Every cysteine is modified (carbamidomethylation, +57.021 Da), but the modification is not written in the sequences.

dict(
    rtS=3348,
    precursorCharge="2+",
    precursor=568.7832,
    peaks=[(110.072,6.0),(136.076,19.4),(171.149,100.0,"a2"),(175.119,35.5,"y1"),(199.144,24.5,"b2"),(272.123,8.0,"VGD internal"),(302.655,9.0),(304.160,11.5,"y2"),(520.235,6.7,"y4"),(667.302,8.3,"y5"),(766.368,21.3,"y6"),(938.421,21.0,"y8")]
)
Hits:
#1 VVGDVFSEER 0.99
PTMs: none
Molecular formula: C49H77N13O18
Calculated monoisotopic mass: 1135.5510 Da
Mass error: +0.8 ppm
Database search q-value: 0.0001
Stretches of unproven order: G3-D4, S7-E8

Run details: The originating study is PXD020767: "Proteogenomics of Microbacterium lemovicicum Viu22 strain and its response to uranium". The sample analysed here came from Microbacterium sp. LEw-1055. Proteins separated by SDS-PAGE, bands sliced and digested with trypsin; peptides analysed by nanoLC-MS/MS on a Q Exactive HF with a 180-min gradient. Sample conditions: strain: Viu22. The peptides result from digestion with trypsin. Spectrometer: Q Exactive HF.